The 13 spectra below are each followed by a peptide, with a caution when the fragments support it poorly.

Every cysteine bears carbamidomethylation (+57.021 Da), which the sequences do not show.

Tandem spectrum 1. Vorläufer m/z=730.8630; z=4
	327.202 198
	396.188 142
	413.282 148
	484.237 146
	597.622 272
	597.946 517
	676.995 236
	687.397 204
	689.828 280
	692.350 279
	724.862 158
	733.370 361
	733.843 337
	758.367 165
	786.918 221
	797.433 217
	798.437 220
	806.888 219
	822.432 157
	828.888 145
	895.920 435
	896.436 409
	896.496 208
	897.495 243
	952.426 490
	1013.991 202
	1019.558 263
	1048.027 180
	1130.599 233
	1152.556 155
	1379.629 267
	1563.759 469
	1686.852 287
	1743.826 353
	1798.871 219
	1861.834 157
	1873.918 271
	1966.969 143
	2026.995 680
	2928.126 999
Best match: KLGPCLQVYAPEVSPESIMECATGKR (90%)
Intensity explained: 25%
Bond coverage: 7 of 25
Species: Mus musculus
Interpreted peaks:
| m/z | ion |
|---|---|
| 952.426 | y8 |
| 895.920 | y16++ |
| 689.828 | y12++ |
| 692.350 | y6 |
| 597.622 | y16+++ |
| 1130.599 | b10 |
| 798.437 | b7 iso1 |
| 797.433 | b7 |
| 896.496 | b8 |
| 1152.556 | y10 |

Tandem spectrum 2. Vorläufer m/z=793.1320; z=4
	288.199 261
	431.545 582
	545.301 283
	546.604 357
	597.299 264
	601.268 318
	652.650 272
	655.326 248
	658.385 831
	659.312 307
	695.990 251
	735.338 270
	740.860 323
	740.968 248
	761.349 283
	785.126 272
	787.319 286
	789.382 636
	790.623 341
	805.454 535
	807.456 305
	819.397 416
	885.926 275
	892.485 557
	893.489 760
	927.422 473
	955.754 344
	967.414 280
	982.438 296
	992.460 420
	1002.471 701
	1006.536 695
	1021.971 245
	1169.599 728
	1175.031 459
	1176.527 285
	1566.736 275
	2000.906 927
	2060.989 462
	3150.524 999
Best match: GNKPDFHLAMPTEQAESFYNSFLEQLR (90%)
Intensity explained: 43%
Bond coverage: 12 of 26
Species: Mus musculus
Interpreted peaks:
| m/z | ion |
|---|---|
| 2000.906 | b18 |
| 658.385 | y5 |
| 1169.599 | y9 |
| 1006.536 | y8 |
| 892.485 | y7 |
| 805.454 | y6 |
| 927.422 | b17++ |
| 992.460 | b18-NH3++ |
| 819.397 | b15++ |
| 546.604 | b15+++ |
| 659.312 | b6 |
| 545.301 | y4 |
| 1566.736 | b14 |
| 288.199 | y2 |
| 655.326 | b12++ |

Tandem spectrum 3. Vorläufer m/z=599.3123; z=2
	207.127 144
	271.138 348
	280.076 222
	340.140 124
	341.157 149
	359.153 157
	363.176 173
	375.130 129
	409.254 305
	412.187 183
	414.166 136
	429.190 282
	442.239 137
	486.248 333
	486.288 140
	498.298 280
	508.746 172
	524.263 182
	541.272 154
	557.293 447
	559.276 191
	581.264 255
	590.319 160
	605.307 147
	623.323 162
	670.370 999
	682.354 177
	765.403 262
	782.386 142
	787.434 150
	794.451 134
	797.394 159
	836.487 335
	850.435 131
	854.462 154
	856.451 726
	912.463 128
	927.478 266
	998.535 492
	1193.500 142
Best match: QAAAWLAAMHK (99%)
Intensity explained: 44%
Bond coverage: 6 of 10
Species: Mus musculus
Interpreted peaks:
| m/z | ion |
|---|---|
| 670.370 | y6 |
| 856.451 | y7 |
| 998.535 | y9 |
| 557.293 | y5 |
| 271.138 | b3 |
| 486.248 | y4 |
| 927.478 | y8 |
| 765.403 | b8-H2O |
| 623.323 | b6-H2O |
| 590.319 | prec-H2O++ |

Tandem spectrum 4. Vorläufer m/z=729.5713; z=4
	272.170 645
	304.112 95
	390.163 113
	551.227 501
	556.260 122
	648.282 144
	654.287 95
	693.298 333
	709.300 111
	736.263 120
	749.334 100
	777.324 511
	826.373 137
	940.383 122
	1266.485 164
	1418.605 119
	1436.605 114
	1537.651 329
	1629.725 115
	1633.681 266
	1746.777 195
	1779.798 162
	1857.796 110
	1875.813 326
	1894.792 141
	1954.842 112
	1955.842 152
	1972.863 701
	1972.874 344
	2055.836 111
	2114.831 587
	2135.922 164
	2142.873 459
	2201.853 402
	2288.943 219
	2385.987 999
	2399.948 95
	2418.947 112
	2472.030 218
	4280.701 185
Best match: LLSESPFSCDELTESDNKRCCDPR (90%)
Intensity explained: 33%
Bond coverage: 8 of 23
Species: Mus musculus
Interpreted peaks:
| m/z | ion |
|---|---|
| 2385.987 | y19 |
| 272.170 | y2 |
| 1537.651 | y12 |
| 1633.681 | y13-NH3 |
| 2288.943 | y18 |
| 1779.798 | y14 |
| 1894.792 | y15 |
| 736.263 | int(PFSCDE) |
| 1418.605 | y11-H2O |
| 1436.605 | y11 |
| 304.112 | int(SES) |
| 654.287 | y10++ |

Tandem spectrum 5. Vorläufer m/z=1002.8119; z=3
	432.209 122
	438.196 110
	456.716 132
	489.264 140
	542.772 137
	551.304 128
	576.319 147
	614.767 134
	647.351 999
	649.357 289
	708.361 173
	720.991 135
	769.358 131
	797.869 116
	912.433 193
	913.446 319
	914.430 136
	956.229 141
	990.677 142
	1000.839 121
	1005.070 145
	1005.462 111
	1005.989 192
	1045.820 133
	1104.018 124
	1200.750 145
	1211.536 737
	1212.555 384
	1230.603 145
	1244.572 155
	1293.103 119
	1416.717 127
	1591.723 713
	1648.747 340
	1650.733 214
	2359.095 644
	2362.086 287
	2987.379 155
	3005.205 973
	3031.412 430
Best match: GLPGPPGAPGPQGFQGPPGEP(ox)GEPGGSGPMGPR (70%); alternatively GLPGPPGAPGPQGFQGPPGEPGEPGGSGPM(ox)GPR (20%)
The peaks do not settle the modification site.
Interpreted peaks (top candidate):
| m/z | ion |
|---|---|
| 647.351 | b8 |
| 1211.536 | y13 |
| 1591.723 | y17 |
| 1648.747 | y18 |
| 912.433 | y10 |
| 1244.572 | y27++ |
| 576.319 | b7 |
| 1230.603 | b14 |
| 456.716 | y10++ |
| 1293.103 | y28++ |

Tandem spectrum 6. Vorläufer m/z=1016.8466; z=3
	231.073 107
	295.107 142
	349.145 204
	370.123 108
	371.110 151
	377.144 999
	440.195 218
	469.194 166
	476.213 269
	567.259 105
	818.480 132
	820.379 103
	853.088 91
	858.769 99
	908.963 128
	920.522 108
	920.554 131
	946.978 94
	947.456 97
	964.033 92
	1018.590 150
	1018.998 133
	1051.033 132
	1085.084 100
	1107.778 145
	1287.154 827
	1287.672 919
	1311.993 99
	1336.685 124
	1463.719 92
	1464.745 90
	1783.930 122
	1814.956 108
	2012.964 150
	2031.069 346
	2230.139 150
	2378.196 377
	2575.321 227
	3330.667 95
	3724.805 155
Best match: NDFVPVFESSSNSMTFQIVTGLTKFPR (60%)
Interpreted peaks:
| m/z | ion |
|---|---|
| 377.144 | b3 |
| 1287.154 | y23++ |
| 476.213 | b4 |
| 349.145 | a3 |
| 2230.139 | y20 |
| 1018.590 | y9 |
| 1051.033 | y19++ |
| 818.480 | y7 |
| 1336.685 | y24++ |

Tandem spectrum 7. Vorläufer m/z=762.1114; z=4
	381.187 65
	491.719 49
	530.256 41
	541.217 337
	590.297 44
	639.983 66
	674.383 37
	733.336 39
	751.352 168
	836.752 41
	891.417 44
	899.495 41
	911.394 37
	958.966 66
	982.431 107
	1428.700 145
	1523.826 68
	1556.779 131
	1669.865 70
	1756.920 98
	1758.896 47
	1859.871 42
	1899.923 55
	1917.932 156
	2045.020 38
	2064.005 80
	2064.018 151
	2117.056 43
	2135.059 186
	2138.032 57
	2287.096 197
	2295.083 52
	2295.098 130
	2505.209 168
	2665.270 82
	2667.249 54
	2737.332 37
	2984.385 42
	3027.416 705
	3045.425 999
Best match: HTAACPLCAFCSLKLEQCHSEASVLR (90%)
Intensity explained: 61%
Bond coverage: 12 of 25
Species: Mus musculus
Interpreted peaks:
| m/z | ion |
|---|---|
| 3045.425 | prec |
| 541.217 | b5 |
| 2135.059 | y18 |
| 2505.209 | y21 |
| 751.352 | b7 |
| 1428.700 | y12 |
| 1556.779 | y13 |
| 982.431 | b9 |
| 1756.920 | y15 |
| 2665.270 | y22 |
| 2064.005 | y17 |
| 1669.865 | y14 |
| 958.966 | y16++ |
| 381.187 | b4 |
| 1899.923 | y16-NH3 |
| 2295.083 | y19 |
| 491.719 | b9++ |
| 2117.056 | y18-H2O |
| 1859.871 | b16 |
| 733.336 | b7-H2O |
| 911.394 | b8 |
| 674.383 | y6 |

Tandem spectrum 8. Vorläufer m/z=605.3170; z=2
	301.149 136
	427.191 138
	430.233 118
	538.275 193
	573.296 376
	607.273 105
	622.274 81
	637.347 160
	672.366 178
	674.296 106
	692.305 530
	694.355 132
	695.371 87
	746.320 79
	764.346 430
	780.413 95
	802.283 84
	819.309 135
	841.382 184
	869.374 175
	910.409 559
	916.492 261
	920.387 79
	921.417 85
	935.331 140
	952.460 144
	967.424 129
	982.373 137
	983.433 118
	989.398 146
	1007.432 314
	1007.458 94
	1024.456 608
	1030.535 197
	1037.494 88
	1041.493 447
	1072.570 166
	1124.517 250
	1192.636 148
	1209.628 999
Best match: HGVMLVGPTGGGK (90%)
Intensity explained: 29%
Bond coverage: 4 of 12
Species: Mus musculus
Interpreted peaks:
| m/z | ion |
|---|---|
| 1209.628 | prec |
| 573.296 | y7 |
| 916.492 | y10 |
| 538.275 | b5 |
| 672.366 | y8 |
| 1072.570 | y12 |
| 637.347 | b6 |
| 301.149 | y4-NH3 |

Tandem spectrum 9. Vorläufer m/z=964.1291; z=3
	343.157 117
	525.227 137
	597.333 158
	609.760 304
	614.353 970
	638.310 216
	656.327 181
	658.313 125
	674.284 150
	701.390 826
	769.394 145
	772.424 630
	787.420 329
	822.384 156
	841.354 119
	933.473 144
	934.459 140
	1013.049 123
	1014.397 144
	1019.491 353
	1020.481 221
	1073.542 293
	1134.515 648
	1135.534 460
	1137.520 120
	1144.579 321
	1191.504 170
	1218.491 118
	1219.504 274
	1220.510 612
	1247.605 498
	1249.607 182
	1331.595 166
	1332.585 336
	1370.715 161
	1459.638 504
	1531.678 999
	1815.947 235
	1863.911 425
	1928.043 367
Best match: LDNLHSCFCALQALIDSCASPASLAR (90%)
Intensity explained: 43%
Bond coverage: 10 of 25
Interpreted peaks:
| m/z | ion |
|---|---|
| 614.353 | y6 |
| 701.390 | y7 |
| 1134.515 | y11 |
| 772.424 | y8 |
| 1459.638 | b12 |
| 1247.605 | y12 |
| 1019.491 | y10 |
| 609.760 | b10++ |
| 1331.595 | b11 |
| 597.333 | y6-NH3 |
| 822.384 | b14++ |
| 1218.491 | b10 |
| 343.157 | b3 |

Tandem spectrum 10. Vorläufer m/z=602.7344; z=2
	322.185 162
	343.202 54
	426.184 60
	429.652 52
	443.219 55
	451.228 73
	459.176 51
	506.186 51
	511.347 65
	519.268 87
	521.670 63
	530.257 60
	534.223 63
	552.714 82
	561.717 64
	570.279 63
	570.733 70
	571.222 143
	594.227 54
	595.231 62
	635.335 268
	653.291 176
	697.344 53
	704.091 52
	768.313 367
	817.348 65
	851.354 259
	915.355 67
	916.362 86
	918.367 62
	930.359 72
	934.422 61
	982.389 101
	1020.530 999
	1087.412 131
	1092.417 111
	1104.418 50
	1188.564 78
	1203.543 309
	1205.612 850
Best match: TGMM(ox)DTDDFR (85%)
Intensity explained: 23%
Bond coverage: 4 of 9
Species: Mus musculus
Interpreted peaks:
| m/z | ion |
|---|---|
| 768.313 | y6 |
| 851.354 | y7-CH4SO |
| 653.291 | y5 |
| 322.185 | y2 |
| 982.389 | y8-CH4SO |
| 570.733 | prec-CH4SO++ |
| 915.355 | y7 |
| 534.223 | y4-H2O |
| 594.227 | prec-NH3++ |

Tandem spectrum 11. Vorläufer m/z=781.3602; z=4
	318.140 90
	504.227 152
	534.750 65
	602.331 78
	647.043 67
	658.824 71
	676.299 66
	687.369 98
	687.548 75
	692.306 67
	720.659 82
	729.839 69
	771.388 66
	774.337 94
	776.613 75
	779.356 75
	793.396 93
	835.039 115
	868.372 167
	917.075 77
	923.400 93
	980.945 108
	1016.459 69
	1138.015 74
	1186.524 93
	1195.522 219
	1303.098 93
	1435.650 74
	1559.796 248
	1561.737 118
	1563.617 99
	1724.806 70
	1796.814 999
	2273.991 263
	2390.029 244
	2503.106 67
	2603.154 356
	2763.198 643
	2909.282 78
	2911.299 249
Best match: LVFCTIDNEAYPDHMCQHQPRPTHR (90%)
Intensity explained: 40%
Bond coverage: 6 of 24
Species: Mus musculus
Interpreted peaks:
| m/z | ion |
|---|---|
| 1796.814 | y14 |
| 2763.198 | y22 |
| 2603.154 | y21 |
| 2273.991 | y18 |
| 720.659 | y17+++ |
| 658.824 | y10++ |

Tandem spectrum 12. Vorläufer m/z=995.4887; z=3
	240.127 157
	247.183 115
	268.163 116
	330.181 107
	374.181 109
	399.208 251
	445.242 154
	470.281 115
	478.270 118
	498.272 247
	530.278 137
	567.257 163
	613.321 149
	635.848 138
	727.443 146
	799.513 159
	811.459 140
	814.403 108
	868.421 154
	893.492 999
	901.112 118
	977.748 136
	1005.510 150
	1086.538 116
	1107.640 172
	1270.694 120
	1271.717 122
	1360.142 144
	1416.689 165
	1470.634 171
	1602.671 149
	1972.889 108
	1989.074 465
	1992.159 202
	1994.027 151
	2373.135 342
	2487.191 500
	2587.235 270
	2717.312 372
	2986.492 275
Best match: GPIMVNSNYYAMEMLYITPTHIQAAR (90%)
Intensity explained: 47%
Bond coverage: 9 of 25
Species: Mus musculus
Interpreted peaks:
| m/z | ion |
|---|---|
| 893.492 | y8 |
| 2487.191 | y21 |
| 2717.312 | y23 |
| 2373.135 | y20 |
| 399.208 | b4 |
| 498.272 | b5 |
| 1107.640 | y10 |
| 1470.634 | b13 |
| 635.848 | y11++ |
| 1270.694 | y11 |
| 1086.538 | y18++ |
| 268.163 | b3 |
| 470.281 | a5 |
| 1972.889 | b17-H2O |

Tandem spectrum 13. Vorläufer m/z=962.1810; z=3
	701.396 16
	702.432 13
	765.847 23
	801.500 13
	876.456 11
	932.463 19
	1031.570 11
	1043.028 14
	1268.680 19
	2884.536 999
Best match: MQLNRPFLIFIQDHTNDVPLFLGR (60%)
Interpreted peaks:
| m/z | ion |
|---|---|
| 2884.536 | prec |
| 1268.680 | y11 |
| 801.500 | y7 |
| 702.432 | y6 |

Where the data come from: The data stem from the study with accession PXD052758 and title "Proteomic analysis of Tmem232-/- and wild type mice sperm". Material from Mus musculus was analysed. The study asks how loss of the transmembrane protein TMEM232 causes immotile, malformed sperm and male infertility in mice. Sperm from caudal epididymides of three Tmem232 knockout and three wild-type adult mice were compared by TMT-labelled quantitative proteomics. Protease: trypsin. Data acquired on timsTOF Pro. These are deconvoluted peaks, so an ion of higher charge, the precursor included, can appear at its 1+ m/z.